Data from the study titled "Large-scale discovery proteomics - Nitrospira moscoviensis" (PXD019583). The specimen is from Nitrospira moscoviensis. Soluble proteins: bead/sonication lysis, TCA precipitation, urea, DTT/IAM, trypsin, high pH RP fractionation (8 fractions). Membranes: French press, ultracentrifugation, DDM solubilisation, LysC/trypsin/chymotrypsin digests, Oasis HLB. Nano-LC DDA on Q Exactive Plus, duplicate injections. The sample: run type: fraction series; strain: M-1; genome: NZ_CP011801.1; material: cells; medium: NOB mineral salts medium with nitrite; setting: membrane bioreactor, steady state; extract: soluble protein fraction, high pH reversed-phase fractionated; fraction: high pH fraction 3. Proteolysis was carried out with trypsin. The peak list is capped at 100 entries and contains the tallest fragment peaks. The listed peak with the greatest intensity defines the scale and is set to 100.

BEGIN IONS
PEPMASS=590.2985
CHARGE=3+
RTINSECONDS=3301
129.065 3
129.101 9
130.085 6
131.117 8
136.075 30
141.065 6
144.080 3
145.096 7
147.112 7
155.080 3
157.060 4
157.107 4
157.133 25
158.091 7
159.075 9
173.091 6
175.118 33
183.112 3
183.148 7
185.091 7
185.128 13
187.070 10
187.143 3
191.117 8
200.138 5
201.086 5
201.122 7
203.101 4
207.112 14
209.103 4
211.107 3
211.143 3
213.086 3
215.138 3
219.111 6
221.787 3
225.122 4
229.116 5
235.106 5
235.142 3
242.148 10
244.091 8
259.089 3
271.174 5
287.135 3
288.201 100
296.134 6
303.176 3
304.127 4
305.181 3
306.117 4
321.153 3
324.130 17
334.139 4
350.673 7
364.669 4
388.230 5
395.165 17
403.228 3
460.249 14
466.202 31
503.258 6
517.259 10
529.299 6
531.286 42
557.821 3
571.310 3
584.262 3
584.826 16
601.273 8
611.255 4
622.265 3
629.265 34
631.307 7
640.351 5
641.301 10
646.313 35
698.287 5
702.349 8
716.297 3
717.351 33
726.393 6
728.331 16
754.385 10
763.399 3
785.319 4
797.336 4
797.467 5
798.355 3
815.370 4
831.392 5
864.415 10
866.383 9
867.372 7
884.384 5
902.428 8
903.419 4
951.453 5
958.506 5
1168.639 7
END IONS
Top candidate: SRDPQGILAEAQDAAAR
Posterior probability: 0.90
Calculated mass: 1767.8864 Da; Bond coverage: 9 of 16; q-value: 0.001; Order taken from the database: S1-G6
Ion assignments:
157.107  y1-H2O
158.091  y1-NH3
175.118  y1
321.153  b6²⁺
388.230  y4
503.258  y5
631.307  y6
641.301  b6
702.349  y7
726.393  a7
754.385  b7
831.392  y8
902.428  y9